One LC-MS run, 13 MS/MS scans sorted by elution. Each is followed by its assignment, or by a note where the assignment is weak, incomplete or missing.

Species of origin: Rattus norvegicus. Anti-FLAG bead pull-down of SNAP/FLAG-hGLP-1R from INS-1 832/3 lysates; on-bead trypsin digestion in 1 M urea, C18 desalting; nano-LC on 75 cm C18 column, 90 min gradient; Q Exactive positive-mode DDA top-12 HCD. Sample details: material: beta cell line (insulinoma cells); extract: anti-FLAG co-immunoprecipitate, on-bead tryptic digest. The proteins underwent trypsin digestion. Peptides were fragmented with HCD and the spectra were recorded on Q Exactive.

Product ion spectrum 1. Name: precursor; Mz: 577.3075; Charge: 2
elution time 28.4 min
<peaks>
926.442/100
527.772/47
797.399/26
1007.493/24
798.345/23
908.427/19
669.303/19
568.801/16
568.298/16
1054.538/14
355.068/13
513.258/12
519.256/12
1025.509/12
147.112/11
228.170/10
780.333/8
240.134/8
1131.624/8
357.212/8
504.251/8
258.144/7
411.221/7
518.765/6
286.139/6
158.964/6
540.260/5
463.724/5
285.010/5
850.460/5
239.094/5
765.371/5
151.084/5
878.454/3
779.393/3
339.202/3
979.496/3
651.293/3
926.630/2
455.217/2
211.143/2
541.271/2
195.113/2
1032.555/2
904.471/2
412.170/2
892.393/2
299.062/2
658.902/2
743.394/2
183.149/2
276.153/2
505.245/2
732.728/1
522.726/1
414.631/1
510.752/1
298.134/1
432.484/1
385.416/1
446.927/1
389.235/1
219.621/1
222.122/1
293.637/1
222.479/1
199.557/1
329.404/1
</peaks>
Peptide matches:
1) VKEKEELEK with a sodium ion in place of a proton (+21.982 Da); the site is not settled - fairly high
Peak identities: 147.112: y1+, 211.143: b2-NH3+, 228.170: b2+, 258.144: y2-H2O+, 276.153: y2+, 339.202: b3-H2O+, 357.212: b3+, 389.235: y3+, 455.217: y7-NH3++, 463.724: y7++, 504.251: b8++, 518.765: y8-H2O++, 519.256: y8-NH3++, 527.772: y8++, 540.260: y4+, 568.298: parent-H2O++, 568.801: parent-H2O++ M+1, 651.293: y5-H2O+, 669.303: y5+, 765.371: b6+, 779.393: y6-H2O+, 797.399: y6+, 850.460: a7+, 878.454: b7+, 908.427: y7-H2O+, 926.442: y7+, 979.496: a8+, 1007.493: b8+, 1054.538: y8+

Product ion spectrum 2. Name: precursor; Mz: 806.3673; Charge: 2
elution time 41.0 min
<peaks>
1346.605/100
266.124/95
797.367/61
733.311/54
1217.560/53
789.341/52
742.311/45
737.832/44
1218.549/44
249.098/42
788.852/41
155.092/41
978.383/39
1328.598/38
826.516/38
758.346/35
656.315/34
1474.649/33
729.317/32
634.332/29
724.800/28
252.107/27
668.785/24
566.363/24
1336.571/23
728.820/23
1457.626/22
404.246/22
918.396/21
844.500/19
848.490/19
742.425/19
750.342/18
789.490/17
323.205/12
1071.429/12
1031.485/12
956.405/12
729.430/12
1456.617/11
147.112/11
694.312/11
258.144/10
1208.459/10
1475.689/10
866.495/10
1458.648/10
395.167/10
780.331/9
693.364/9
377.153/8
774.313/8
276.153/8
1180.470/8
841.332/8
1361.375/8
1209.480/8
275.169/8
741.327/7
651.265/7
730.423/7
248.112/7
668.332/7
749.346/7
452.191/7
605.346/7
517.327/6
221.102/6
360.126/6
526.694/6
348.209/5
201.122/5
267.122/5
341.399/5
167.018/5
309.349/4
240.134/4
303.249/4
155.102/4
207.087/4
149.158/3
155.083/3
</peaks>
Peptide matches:
1) HQEGEIFDTEKEK plus a sodium ion in place of a proton (+21.982 Da), site not determined - fairly high
Peak identities: 147.112: y1+, 248.112: b2-H2O+, 249.098: b2-NH3+, 258.144: y2-H2O+, 266.124: b2+, 276.153: y2+, 377.153: b3-H2O+, 395.167: b3+, 404.246: y3+, 452.191: b4+, 634.332: y5+, 668.785: b11++, 694.312: b6+, 724.800: b12-NH3++, 728.820: y12-H2O++, 729.317: y12-NH3++, 733.311: b12++, 737.832: y12++, 797.367: parent-H2O++, 918.396: y7+, 978.383: b8+, 1031.485: y8+, 1208.459: b10+, 1217.560: y10+, 1328.598: y11-H2O+, 1336.571: b11+, 1346.605: y11+, 1457.626: y12-NH3+, 1474.649: y12+

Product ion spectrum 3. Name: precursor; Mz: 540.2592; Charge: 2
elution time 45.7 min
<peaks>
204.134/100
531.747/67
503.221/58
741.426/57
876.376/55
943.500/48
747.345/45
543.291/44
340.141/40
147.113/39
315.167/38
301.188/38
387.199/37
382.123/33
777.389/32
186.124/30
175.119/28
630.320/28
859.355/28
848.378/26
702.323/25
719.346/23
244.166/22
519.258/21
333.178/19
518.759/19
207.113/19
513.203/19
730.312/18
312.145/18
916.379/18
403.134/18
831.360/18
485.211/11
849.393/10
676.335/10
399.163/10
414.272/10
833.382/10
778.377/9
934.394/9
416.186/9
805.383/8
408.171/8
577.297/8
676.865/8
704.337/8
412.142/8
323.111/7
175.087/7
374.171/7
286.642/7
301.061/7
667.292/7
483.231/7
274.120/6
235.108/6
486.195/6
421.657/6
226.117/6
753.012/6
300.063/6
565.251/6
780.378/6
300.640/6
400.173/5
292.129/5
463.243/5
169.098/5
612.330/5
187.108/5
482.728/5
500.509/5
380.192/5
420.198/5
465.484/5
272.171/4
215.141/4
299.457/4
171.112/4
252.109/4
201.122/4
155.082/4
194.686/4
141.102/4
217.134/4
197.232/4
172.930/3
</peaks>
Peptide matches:
1) (+43.01)-RSESPFEGK - medium
Peak identities: 147.113: y1+, 186.124: y2-H2O+, 187.108: y2-NH3+, 204.134: y2+, 252.109: b4++, 292.129: b5-NH3++, 300.640: b5++, 315.167: y3-H2O+, 333.178: y3+, 374.171: b6++, 399.163: b3-NH3+, 416.186: b3+, 485.211: b4-H2O+, 486.195: b4-NH3+, 503.221: b4+, 531.747: parent-NH3++, 577.297: y5+, 719.346: a6+, 730.312: b6-NH3+, 747.345: b6+, 859.355: b7-NH3+, 876.376: b7+, 916.379: b8-NH3+

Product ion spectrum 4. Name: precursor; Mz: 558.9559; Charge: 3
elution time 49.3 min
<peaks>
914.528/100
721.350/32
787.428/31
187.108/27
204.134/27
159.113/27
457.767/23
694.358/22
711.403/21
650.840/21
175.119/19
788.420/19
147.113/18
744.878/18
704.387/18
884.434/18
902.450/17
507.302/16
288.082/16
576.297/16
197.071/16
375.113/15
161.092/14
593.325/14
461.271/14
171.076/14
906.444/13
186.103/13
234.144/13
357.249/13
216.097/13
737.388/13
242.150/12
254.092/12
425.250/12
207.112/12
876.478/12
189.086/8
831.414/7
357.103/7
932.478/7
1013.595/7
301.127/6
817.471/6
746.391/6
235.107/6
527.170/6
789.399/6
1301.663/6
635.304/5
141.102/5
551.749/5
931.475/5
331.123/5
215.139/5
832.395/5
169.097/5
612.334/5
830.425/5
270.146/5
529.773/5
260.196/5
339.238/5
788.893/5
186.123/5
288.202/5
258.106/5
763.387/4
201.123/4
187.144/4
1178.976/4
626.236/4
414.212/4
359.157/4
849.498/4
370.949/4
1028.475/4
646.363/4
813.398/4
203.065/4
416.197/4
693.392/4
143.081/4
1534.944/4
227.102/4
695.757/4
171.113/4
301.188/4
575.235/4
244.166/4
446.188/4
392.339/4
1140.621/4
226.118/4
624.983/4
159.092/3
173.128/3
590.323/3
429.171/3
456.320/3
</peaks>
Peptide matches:
1) VSTSN(+0.98)GDVPLKDGTVGK - high
Mass error: -0.8 ppm
Bonds covered: 12 of 16
Species: Rattus norvegicus
Peak identities: 147.113: y1+, 159.113: a2+, 169.097: b2-H2O+, 186.123: y2-H2O+, 187.108: b2+, 204.134: y2+, 270.146: b3-H2O+, 288.082: int. N(+0.98)GD, 339.238: int. PLK, 375.113: int. SN(+0.98)GD, 457.767: y9++, 461.271: y5+, 507.302: y10++, 576.297: y6+, 593.325: y12++, 612.334: int. PLKDGT, 650.840: y13++, 694.358: y14++, 704.387: y7+, 744.878: y15++, 817.471: y8+, 914.528: y9+, 1013.595: y10+

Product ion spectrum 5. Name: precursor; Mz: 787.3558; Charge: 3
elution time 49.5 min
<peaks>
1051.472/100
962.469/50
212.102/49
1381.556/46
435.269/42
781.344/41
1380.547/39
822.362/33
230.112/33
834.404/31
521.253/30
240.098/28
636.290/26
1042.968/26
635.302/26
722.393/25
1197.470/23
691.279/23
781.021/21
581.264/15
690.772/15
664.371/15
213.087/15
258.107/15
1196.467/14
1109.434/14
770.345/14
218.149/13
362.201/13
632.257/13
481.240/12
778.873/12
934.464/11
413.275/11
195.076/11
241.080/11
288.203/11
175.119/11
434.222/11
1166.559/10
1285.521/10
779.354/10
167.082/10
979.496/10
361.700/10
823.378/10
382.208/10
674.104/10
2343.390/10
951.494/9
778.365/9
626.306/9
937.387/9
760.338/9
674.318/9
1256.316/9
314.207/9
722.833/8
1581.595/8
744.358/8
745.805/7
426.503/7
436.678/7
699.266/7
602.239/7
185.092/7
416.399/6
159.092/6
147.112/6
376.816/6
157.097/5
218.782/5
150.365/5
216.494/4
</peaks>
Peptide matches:
1) QEPSRPGVQPSSGDDWDSSEAK with an M+1 precursor - high
Bonds covered: 10 of 21
Species: Rattus norvegicus
Peak identities: 147.112: y1+, 157.097: int. GV, 159.092: W immonium, 167.082: int. PS-H2O, 185.092: int. PS, 218.149: y2+, 230.112: a2+, 240.098: b2-H2O+, 241.080: b2-NH3+, 258.107: b2+, 382.208: int. PGVQ, 434.222: y4+, 481.240: b9-H2O++, 521.253: y5+, 581.264: b5-NH3+, 690.772: y13++, 691.279: y13++ M+1, 745.805: y14-H2O++, 760.338: b15-H2O++, 781.021: parent-H2O+++, 781.344: parent-NH3+++, 822.362: y7+, 834.404: b8-NH3+, 937.387: y8+, 951.494: a9+, 962.469: b9-NH3+, 979.496: b9+, 1042.968: y20-NH3++, 1051.472: y20++, 1109.434: y10+, 1196.467: y11+, 1197.470: y11+ M+1, 1380.547: y13+, 1381.556: y13+ M+1

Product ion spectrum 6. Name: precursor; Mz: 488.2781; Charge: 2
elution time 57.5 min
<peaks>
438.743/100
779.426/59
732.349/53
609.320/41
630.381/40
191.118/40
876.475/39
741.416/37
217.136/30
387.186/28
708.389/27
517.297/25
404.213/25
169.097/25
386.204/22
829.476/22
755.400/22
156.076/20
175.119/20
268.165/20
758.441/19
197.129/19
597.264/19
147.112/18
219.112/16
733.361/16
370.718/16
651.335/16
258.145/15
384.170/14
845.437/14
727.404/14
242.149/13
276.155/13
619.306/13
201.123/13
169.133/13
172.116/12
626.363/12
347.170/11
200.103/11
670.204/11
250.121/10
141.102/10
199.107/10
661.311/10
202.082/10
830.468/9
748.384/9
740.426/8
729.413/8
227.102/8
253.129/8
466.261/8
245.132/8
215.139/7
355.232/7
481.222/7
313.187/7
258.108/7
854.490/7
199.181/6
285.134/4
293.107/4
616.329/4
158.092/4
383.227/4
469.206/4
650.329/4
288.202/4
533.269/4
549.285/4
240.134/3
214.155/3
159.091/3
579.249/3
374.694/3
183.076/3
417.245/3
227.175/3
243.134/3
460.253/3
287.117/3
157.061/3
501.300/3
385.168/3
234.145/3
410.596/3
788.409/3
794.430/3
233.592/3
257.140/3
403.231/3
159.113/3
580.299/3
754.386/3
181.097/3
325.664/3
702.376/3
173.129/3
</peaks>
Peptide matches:
1) VPAVPETLK, carrying a sodium ion in place of a proton (+21.982 Da) at an undetermined site - fairly high
Peak identities: 147.112: y1+, 169.133: a2+, 197.129: b2+, 268.165: b3+, 438.743: y8++, 609.320: y5+, 708.389: y6+, 779.426: y7+, 876.475: y8+

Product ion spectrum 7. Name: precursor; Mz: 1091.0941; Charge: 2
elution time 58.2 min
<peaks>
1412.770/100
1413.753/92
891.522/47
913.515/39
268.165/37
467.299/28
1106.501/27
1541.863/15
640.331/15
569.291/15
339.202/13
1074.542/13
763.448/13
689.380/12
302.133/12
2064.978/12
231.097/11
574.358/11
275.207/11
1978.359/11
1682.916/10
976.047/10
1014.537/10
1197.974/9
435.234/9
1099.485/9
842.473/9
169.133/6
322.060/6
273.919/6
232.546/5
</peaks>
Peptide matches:
1) TEAPVAAKPLTSPLDDAEVKK with an M+1 precursor - high
Bonds covered: 10 of 20
Species: Rattus norvegicus
Peak identities: 231.097: b2+, 268.165: int. APV, 275.207: y2+, 302.133: b3+, 339.202: int. APVA, 467.299: int. PVAAK, 569.291: b6+, 574.358: y5+, 640.331: b7+, 689.380: y6+, 1014.537: y9+, 1412.770: y13+, 1682.916: y16+

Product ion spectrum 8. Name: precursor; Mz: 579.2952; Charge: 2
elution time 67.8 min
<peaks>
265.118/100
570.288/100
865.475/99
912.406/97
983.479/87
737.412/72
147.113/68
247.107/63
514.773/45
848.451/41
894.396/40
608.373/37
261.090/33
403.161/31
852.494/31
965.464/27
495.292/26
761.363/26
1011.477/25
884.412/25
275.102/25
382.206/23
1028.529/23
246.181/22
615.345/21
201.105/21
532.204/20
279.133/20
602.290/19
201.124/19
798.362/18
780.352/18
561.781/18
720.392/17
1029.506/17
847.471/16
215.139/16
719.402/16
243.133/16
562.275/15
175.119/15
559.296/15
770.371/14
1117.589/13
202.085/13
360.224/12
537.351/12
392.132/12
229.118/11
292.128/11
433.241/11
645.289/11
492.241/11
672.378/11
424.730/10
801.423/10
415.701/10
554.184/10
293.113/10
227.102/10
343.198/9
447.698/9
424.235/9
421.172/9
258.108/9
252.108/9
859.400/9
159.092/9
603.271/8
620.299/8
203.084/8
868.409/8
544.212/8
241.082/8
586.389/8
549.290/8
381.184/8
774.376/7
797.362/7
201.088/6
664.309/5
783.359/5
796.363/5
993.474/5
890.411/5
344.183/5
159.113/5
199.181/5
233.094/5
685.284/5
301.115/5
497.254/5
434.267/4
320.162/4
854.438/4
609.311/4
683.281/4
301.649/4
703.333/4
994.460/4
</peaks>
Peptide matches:
1) EYQELLNVK + a sodium ion in place of a proton (+21.982 Da) (site open) - fairly high
Peak identities: 147.113: y1+, 246.181: y2+, 265.118: a2+, 275.102: b2-H2O+, 292.128: int. YQ, 293.113: b2+, 343.198: y3-NH3+, 360.224: y3+, 403.161: b3-H2O+, 421.172: b3+, 424.235: y7-H2O++, 424.730: y7-NH3++, 433.241: y7++, 492.241: int. E(+21.98)LLN, 514.773: y8++, 554.184: b4-H2O+, 570.288: parent-H2O++, 586.389: y5+, 685.284: b5+, 719.402: y6-H2O+, 720.392: y6-NH3+, 737.412: y6+, 770.371: a6+, 780.352: b6-H2O+, 798.362: b6+, 847.471: y7-H2O+, 848.451: y7-NH3+, 865.475: y7+, 884.412: a7+, 894.396: b7-H2O+, 912.406: b7+, 983.479: a8+, 1011.477: b8+, 1028.529: y8+

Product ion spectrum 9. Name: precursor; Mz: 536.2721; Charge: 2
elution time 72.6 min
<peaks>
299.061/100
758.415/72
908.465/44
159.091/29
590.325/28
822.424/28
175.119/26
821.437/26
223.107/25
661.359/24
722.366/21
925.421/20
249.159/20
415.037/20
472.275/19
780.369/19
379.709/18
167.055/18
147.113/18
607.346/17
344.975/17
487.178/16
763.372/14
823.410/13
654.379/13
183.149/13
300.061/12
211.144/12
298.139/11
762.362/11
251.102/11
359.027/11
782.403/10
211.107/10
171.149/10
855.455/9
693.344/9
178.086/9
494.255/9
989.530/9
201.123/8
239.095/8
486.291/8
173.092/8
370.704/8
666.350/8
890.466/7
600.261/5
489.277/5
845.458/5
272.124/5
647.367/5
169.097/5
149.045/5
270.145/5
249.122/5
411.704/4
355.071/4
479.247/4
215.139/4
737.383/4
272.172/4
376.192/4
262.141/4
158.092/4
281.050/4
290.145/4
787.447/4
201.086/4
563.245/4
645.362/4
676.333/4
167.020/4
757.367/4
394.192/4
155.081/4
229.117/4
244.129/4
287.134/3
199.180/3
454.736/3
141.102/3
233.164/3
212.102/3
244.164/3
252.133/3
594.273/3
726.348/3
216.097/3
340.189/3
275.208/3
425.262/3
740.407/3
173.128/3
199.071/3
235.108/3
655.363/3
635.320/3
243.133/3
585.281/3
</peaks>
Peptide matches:
1) YSVDIPLDK with a sodium ion in place of a proton (+21.982 Da); the site is not settled - fairly high
Peak identities: 147.113: y1+, 223.107: a2+, 244.129: y2-H2O+, 251.102: b2+, 262.141: y2+, 454.736: y8++, 472.275: y4+, 487.178: b4+, 600.261: b5+, 722.366: y6+, 821.437: y7+, 890.466: y8-H2O+, 908.465: y8+, 925.421: b8+

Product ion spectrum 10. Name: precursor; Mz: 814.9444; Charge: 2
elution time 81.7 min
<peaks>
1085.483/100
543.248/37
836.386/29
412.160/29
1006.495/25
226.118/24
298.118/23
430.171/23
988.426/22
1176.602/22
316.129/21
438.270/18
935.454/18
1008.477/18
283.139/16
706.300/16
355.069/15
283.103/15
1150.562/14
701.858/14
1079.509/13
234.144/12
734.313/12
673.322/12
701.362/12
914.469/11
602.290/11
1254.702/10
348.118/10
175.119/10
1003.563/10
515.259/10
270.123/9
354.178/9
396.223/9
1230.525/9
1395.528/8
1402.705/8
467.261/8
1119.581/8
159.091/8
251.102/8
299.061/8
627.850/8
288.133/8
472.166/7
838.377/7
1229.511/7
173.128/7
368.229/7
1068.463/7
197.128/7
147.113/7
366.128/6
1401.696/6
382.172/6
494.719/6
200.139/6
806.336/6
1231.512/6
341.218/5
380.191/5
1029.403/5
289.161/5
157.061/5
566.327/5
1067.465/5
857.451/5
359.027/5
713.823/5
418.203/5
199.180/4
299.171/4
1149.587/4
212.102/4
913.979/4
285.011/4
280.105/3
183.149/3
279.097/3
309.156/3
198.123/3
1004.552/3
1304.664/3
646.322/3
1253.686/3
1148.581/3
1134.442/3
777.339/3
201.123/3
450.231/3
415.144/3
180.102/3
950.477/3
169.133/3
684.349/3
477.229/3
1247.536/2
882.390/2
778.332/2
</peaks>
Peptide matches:
1) LLPQGLAVYASPENR with an M+1 precursor - high
Bonds covered: 13 of 14
Peak identities: 175.119: y1+, 199.180: a2+, 289.161: y2+, 418.203: y3+, 515.259: y4+, 602.290: y5+, 673.322: y6+, 701.362: y13++, 701.858: y13++ M+1, 836.386: y7+, 935.454: y8+, 1006.495: y9+, 1119.581: y10+, 1176.602: y11+, 1304.664: y12+, 1401.696: y13+, 1402.705: y13+ M+1

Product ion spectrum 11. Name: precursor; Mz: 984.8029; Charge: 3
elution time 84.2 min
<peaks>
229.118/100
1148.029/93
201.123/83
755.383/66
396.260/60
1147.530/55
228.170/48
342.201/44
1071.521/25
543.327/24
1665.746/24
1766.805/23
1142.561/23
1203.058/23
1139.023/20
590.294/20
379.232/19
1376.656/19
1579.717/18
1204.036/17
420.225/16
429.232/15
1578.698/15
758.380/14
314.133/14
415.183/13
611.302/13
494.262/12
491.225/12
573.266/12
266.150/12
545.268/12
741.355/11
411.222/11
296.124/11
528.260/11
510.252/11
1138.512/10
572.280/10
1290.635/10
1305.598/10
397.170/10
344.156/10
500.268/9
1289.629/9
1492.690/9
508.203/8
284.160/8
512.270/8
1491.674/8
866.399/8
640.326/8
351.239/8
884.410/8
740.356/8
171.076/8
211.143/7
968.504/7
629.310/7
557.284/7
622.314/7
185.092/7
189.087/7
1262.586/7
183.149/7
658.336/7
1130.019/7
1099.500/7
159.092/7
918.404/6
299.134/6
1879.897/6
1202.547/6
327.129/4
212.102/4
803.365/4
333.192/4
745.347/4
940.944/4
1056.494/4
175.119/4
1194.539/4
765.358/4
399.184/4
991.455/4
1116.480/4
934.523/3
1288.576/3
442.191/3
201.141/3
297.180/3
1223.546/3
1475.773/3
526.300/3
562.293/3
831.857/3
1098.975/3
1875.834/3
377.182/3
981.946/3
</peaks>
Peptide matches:
1) DLLSTQPSETLTSSDSFASTQPTHSWK with an M+1 precursor - high
Bonds covered: 17 of 26
Species: Rattus norvegicus
Peak identities: 159.092: W immonium, 171.076: int. ST-H2O, 185.092: int. PS, 189.087: int. ST, 201.123: a2+, 229.118: b2+, 296.124: int. PSE-H2O, 314.133: int. PSE, 333.192: y2+, 342.201: b3+, 411.222: b4-H2O+, 415.183: int. PSET, 420.225: y3+, 429.232: b4+, 442.191: int. QPSE, 512.270: b5-H2O+, 557.284: y4+, 629.310: int. PSETLT, 640.326: b6-H2O+, 658.336: b6+, 755.383: b7+, 866.399: y7-NH3+, 981.946: y18-H2O++, 1071.521: y9+, 1138.512: y21-H2O++, 1139.023: y21-NH3++, 1142.561: y10+, 1147.530: y21++, 1148.029: y21++ M+1, 1202.547: y22-H2O++, 1203.058: y22-NH3++, 1289.629: y11+, 1290.635: y11+ M+1, 1305.598: y24++, 1376.656: y12+, 1491.674: y13+, 1492.690: y13+ M+1, 1578.698: y14+, 1665.746: y15+, 1766.805: y16+, 1879.897: y17+

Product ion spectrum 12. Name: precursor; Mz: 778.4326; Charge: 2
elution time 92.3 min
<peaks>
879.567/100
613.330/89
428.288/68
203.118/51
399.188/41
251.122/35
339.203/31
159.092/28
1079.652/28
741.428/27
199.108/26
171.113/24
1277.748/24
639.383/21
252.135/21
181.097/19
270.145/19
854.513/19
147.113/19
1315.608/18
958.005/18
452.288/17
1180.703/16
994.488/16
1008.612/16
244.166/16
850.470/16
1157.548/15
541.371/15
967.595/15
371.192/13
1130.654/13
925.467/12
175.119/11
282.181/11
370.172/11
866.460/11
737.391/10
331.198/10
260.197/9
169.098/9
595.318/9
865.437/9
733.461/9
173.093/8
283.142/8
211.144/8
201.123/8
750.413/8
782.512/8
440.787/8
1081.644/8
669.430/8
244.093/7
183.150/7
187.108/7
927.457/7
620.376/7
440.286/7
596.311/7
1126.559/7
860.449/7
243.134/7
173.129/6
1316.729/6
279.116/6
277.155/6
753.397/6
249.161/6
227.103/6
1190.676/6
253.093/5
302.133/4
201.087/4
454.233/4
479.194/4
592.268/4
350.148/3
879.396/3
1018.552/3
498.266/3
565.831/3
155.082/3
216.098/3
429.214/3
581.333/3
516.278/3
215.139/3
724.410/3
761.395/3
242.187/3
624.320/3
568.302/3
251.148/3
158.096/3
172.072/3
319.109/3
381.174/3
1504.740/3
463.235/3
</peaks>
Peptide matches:
1) FMPTAEPLQLPAIK - high
Mass error: +1.7 ppm
Bonds covered: 11 of 13
Species: Rattus norvegicus
Specificity: one end was not made by the enzyme
Peak identities: 147.113: y1+, 242.187: y2-H2O+, 251.122: a2+, 252.135: int. PTA-H2O, 260.197: y2+, 270.145: int. PTA, 279.116: b2+, 282.181: int. LPA, 302.133: int. TAE, 339.203: int. PLQ, 399.188: int. PTAE, 428.288: y4+, 440.286: y8++, 440.787: y8++ M+1, 452.288: int. PLQL, 541.371: y5+, 620.376: int. PLQLPA, 639.383: y12++, 669.430: y6+, 782.512: y7+, 879.567: y8+, 1008.612: y9+, 1079.652: y10+, 1180.703: y11+, 1277.748: y12+

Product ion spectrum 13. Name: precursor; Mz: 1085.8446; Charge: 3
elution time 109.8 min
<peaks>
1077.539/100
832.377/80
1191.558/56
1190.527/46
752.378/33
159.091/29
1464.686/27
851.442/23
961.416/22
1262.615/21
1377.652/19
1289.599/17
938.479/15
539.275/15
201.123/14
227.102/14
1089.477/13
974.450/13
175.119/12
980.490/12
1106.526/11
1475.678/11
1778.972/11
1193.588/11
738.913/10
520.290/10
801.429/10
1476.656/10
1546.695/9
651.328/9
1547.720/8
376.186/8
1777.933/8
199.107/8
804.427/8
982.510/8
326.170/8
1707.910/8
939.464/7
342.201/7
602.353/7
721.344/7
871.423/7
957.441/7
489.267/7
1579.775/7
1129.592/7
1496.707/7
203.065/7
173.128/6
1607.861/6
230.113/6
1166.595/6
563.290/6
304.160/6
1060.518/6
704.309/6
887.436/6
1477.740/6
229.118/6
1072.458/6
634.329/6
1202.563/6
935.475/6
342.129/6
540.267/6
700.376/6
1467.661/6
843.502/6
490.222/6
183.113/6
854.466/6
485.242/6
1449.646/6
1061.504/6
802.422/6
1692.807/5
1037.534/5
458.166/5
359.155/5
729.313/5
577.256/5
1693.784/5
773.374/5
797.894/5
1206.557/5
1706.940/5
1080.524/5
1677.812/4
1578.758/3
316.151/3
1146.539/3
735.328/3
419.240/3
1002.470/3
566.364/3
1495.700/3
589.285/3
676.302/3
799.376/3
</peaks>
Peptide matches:
1) SDSWSLANLSSTAELDLSDANPEVTMTMLR with an M+1 precursor - high
Bonds covered: 17 of 29
Species: Rattus norvegicus
Peak identities: 159.091: W immonium, 175.119: y1+, 203.065: b2+, 316.151: int. DLS, 326.170: y5++, 342.201: int. LDL, 419.240: y3+, 458.166: b4-H2O+, 520.290: y4+, 539.275: y9++, 651.328: y5+, 676.302: b6+, 729.313: b7-H2O+, 752.378: y6+, 851.442: y7+, 957.441: b9-NH3+, 974.450: b9+, 980.490: y8+, 1060.518: y9-NH3+, 1061.504: b10+, 1077.539: y9+, 1262.615: y11+, 1377.652: y12+, 1449.646: b14+, 1464.686: y13+, 1692.807: y15+